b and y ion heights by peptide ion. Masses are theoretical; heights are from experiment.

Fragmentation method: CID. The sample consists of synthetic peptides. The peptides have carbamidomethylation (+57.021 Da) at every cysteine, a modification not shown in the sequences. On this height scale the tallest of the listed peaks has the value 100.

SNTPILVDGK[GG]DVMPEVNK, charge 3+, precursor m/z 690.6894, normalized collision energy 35
202.08	4 [b2]
261.16	4 [y2]
293.66	3 [y5^2]
303.13	11 [b3]
360.22	4 [y3]
400.18	1 [b4]
466.23	1 [y8^2]
489.27	2 [y4]
513.27	3 [b5]
570.31	3 [b10^2]
586.32	44 [y5]
587.30	17 [y9^2]
615.81	22 [y10^2]
626.35	5 [b6]
627.82	9 [b11^2]
673.32	36 [y11^2]
677.35	11 [b12^2]
717.36	26 [y6]
722.86	15 [y12^2]
725.42	11 [b7]
742.87	5 [b13^2]
779.40	16 [y13^2]
791.40	3 [b14^2]
816.43	9 [y7]
835.94	13 [y14^2]
840.45	5 [b8]
855.92	7 [b15^2]
884.47	100 [y15^2]
897.47	3 [b9]
905.46	5 [b16^2]
931.46	10 [y8]
934.99	31 [y16^2]
962.48	3 [b17^2]
992.01	1 [y17^2]
1230.61	1 [y10]

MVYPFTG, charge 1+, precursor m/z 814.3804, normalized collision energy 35
324.16	1 [y3]
394.18	2 [b3]
421.21	100 [y4]
491.23	2 [b4]
584.27	55 [y5]
638.30	8 [b5]
683.34	2 [y6]
739.35	44 [b6]

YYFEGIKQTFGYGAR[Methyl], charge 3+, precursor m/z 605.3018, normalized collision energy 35
189.13	1 [y1]
240.63	1 [y4^2]
317.19	9 [y3]
327.13	14 [b2]
342.68	4 [y6^2]
393.20	1 [y7^2]
457.23	2 [y8^2]
474.20	6 [b3]
480.26	14 [y4]
515.26	3 [b8^2]
521.28	16 [y9^2]
537.28	64 [y5]
565.78	14 [b9^2]
577.82	5 [y10^2]
639.31	26 [b10^2]
660.27	2 [b5]
667.82	3 [b11^2]
670.85	15 [y12^2]
684.35	15 [y6]
744.39	100 [y13^2]
749.36	6 [b12^2]
773.35	15 [b6]
777.87	3 [b13^2]
785.39	8 [y7]
813.39	2 [b14^2]
825.92	5 [y14^2]
901.45	3 [b7]
913.45	2 [y8]
1029.50	2 [b8]
1130.55	3 [b9]

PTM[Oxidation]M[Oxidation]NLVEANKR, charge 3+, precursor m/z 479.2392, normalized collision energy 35
175.12	5 [y1]
199.11	5 [b2]
244.65	7 [y4^2]
303.21	5 [y2]
309.17	9 [y5^2]
358.71	12 [y6^2]
415.25	5 [y7^2]
417.26	12 [y3]
488.29	23 [y4]
545.79	9 [y9^2]
607.22	40 [b5]
617.34	100 [y5]
619.30	30 [y10^2]
631.30	2 [b11^2]
669.83	37 [y11^2]
716.40	37 [y6]
720.31	40 [b6]
819.37	5 [b7]

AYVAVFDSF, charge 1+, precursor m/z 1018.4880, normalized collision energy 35
334.18	5 [b3]
405.21	23 [b4]
504.28	47 [b5]
515.21	5 [y4]
614.28	20 [y5]
651.35	42 [b6]
685.32	13 [y6]
766.38	44 [b7]
784.39	13 [y7]
853.41	100 [b8]
947.45	2 [y8]

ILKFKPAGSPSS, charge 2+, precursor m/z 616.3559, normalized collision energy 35
227.18	5 [b2]
290.13	20 [y3]
355.27	8 [b3]
377.17	2 [y4]
428.28	3 [b8^2]
434.19	2 [y5]
471.79	4 [b9^2]
502.34	33 [b4]
503.27	100 [y10^2]
505.23	5 [y6]
520.32	9 [b10^2]
559.81	31 [y11^2]
563.83	54 [b11^2]
602.28	32 [y7]
630.43	11 [b5]
727.49	2 [b6]
730.37	25 [y8]
798.52	6 [b7]
855.55	7 [b8]
877.44	59 [y9]
942.58	39 [b9]
1005.54	31 [y10]

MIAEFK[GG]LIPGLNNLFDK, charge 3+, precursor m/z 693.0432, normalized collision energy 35
245.13	3 [b2]
316.17	1 [b3]
409.21	1 [y3]
445.21	3 [b4]
460.75	1 [y8^2]
474.25	2 [b7^2]
509.27	100 [y9^2]
522.29	2 [y4]
530.80	18 [b8^2]
565.81	6 [y10^2]
592.28	5 [b5]
607.83	1 [b10^2]
664.38	2 [b11^2]
743.42	1 [y12^2]
750.38	3 [y6]
816.96	9 [y13^2]
834.42	2 [b6]
834.96	1 [b14^2]
881.48	3 [y14^2]
917.00	14 [y15^2]
920.48	3 [y8]
947.50	10 [b7]
973.54	3 [y16^2]
1017.54	44 [y9]
1060.59	21 [b8]

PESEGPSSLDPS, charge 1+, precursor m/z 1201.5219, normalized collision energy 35
500.20	3 [b5]
684.28	2 [b7]
702.33	2 [y7]
759.35	4 [y8]
771.32	2 [b8]
884.40	6 [b9]
975.43	3 [y10]
999.43	100 [b10]
1096.48	2 [b11]